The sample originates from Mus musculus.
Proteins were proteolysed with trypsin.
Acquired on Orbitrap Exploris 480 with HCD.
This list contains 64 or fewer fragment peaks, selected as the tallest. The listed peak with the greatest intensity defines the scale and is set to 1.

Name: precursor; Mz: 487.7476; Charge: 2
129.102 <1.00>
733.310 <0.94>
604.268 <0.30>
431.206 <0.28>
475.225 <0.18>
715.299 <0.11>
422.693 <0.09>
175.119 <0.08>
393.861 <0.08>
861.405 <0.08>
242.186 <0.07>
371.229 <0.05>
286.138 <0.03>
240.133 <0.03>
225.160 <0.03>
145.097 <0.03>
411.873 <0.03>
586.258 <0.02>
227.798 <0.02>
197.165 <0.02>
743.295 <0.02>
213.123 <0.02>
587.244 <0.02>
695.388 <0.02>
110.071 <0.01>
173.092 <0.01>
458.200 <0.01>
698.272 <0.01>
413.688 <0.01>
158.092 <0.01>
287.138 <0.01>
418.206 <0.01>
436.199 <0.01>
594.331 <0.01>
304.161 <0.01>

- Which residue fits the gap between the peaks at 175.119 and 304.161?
  The match is glutamate (E): gap 129.042, residue mass 129.043.

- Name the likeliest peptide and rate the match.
  LKEEGNER
How sure: 99%

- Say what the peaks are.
  158.092 y1-NH3 | 175.119 y1 | 225.160 b2-NH3 | 242.186 b2 | 287.138 y2-NH3 | 304.161 y2 | 371.229 b3 | 418.206 y3 | 422.693 y7-NH3^2+ | 431.206 y7^2+ | 458.200 y4-NH3 | 475.225 y4 | 586.258 y5-H2O | 587.244 y5-NH3 | 604.268 y5 | 715.299 y6-H2O | 733.310 y6 | 861.405 y7

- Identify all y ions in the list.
  y1, y2, y3, y4, y5, y6 and y7.

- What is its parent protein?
  Tetratricopeptide repeat protein 1 (Ttc1, Q91Z38), residues 119 to 126.